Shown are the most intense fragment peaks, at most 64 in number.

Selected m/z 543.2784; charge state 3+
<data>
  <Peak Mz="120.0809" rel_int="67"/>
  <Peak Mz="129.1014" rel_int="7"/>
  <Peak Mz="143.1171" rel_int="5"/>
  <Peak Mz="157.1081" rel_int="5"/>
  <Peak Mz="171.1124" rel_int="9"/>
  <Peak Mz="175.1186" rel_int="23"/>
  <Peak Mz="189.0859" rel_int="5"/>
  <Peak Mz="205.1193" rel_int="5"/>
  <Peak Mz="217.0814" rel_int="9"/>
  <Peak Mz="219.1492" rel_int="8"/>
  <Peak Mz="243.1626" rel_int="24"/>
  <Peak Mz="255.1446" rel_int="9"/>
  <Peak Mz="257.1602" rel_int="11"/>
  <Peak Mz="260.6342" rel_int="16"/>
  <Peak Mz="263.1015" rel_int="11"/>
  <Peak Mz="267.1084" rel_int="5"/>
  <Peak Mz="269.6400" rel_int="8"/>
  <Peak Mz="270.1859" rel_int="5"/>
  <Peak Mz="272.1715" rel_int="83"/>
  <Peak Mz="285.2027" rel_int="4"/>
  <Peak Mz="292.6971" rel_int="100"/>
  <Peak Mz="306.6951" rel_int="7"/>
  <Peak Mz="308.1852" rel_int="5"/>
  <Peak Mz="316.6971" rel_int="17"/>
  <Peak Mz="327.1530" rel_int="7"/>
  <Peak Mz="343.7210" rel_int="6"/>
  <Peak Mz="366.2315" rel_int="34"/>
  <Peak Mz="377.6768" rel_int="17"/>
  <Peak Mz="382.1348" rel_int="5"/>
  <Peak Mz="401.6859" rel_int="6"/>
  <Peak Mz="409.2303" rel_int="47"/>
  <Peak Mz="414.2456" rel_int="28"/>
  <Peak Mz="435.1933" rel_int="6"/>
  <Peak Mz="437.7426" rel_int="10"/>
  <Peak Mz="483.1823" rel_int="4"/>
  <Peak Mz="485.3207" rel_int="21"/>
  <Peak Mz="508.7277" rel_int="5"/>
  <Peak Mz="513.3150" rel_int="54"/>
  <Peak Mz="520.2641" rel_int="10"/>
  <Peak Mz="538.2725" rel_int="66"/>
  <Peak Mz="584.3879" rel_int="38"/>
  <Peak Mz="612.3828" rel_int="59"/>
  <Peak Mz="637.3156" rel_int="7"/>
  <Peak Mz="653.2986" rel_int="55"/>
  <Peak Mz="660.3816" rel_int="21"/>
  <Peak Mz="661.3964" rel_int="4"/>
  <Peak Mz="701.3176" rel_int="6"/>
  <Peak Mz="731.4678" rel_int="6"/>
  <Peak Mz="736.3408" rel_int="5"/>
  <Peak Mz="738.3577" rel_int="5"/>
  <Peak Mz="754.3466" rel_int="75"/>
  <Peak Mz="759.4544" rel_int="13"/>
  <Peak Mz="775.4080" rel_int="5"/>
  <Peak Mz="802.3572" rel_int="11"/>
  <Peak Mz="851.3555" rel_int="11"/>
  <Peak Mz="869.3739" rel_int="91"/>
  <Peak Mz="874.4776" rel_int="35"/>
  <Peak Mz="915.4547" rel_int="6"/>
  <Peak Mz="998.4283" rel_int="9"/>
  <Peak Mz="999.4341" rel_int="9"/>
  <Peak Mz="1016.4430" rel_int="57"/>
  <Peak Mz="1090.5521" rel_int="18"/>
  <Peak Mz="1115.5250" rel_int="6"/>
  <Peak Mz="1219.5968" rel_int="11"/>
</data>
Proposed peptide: RKEVVFDTDEHPR [confident]
Monoisotopic mass: 1626.8114 Da | Precursor error: +1.2 ppm | Explained intensity: 77% | From protein: Acetyl-CoA acetyltransferase (HMP0721_1667, E6MHW2) | Protein positions: 214-226 | Neutral mass: 1626.813 Da | Residues whose order the peaks leave open: R1-K2
Peak assignments: imm(F) = 120.0809, y1-18 = 157.1081, y1 = 175.1186, int. DT-28 = 189.0859, y3(2+) = 205.1193, int. DT = 217.0814, y2-17 = 255.1446, b4(2+) = 257.1602, y4-18(2+) = 260.6342, int. FD = 263.1015, int. EH = 267.1084, y4(2+) = 269.6400, y2 = 272.1715, b2 = 285.2027, b5(2+) = 306.6951, y5(2+) = 327.1530, y6(2+) = 377.6768, int. DEH = 382.1348, y3 = 409.2303, b3 = 414.2456, y7(2+) = 435.1933, b7(2+) = 437.7426, int. TDEH = 483.1823, a4 = 485.3207, y8(2+) = 508.7277, b4 = 513.3150, y4-18 = 520.2641, y4 = 538.2725, a5 = 584.3879, b5 = 612.3828, y5 = 653.2986, y6-18 = 736.3408, y6 = 754.3466, b6 = 759.4544, y7-18 = 851.3555, y7 = 869.3739, b7 = 874.4776, y8-18 = 998.4283, y8-18+i = 999.4341, y8 = 1016.4430, b9 = 1090.5521, b10 = 1219.5968

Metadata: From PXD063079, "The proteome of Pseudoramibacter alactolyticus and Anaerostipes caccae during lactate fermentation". The study's record names Anaerostipes caccae and Pseudoramibacter alactolyticus. The sample: material: cells; time: mid-exponential phase. Proteolysis: trypsin. The fragmentation method was HCD, and the measurements were made on Q Exactive.